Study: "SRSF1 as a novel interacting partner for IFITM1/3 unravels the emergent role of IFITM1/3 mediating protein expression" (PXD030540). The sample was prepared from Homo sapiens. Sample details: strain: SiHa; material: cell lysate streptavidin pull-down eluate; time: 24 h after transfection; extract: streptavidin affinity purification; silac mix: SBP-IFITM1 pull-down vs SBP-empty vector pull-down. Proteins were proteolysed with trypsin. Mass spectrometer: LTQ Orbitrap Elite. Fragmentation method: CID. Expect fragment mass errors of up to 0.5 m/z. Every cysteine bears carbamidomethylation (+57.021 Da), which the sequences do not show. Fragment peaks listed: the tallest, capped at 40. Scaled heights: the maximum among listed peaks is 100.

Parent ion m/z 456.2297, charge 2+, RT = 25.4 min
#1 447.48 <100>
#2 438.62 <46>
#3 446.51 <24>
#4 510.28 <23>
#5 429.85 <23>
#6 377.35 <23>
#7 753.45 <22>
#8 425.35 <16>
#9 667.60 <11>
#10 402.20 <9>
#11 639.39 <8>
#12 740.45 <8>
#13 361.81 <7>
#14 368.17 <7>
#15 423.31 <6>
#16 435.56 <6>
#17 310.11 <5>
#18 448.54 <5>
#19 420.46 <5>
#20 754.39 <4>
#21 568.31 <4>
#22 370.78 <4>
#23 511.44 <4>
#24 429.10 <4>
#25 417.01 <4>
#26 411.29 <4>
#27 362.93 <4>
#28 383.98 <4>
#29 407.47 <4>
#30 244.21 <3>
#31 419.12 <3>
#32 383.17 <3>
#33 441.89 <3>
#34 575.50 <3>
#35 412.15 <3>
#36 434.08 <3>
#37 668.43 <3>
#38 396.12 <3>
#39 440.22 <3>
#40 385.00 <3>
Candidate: GTNESLER(+6)
Est. probability: 0.99
Chemical formula: C29[13C]6H60N12O16 | Precursor mass error: -0.3 ppm | Matched intensity: 47% | Measured neutral mass: 910.445 Da
Identified fragments:
#1 447.48 <100> precursor-H2O++
#2 438.62 <46> ?
#3 446.51 <24> ?
#4 510.28 <23> y4+
#5 429.85 <23> ?
#6 377.35 <23> y6++
#7 753.45 <22> y6+
#8 425.35 <16> ?
#9 667.60 <11> ?
#10 402.20 <9> b4+
#11 639.39 <8> y5+
#12 740.45 <8> ?
#13 361.81 <7> ?
#14 368.17 <7> ?
#15 423.31 <6> y3+
#16 435.56 <6> ?
#17 310.11 <5> ?
#18 448.54 <5> ?
#19 420.46 <5> ?
#20 754.39 <4> y6+ iso1
#21 568.31 <4> ?
#22 370.78 <4> ?
#23 511.44 <4> y4+ iso1
#24 429.10 <4> ?
#25 417.01 <4> ?
#26 411.29 <4> ?
#27 362.93 <4> ?
#28 383.98 <4> ?
#29 407.47 <4> ?
#30 244.21 <3> ?
#31 419.12 <3> ?
#32 383.17 <3> ?
#33 441.89 <3> ?
#34 575.50 <3> ?
#35 412.15 <3> ?
#36 434.08 <3> ?
#37 668.43 <3> ?
#38 396.12 <3> ?
#39 440.22 <3> ?
#40 385.00 <3> ?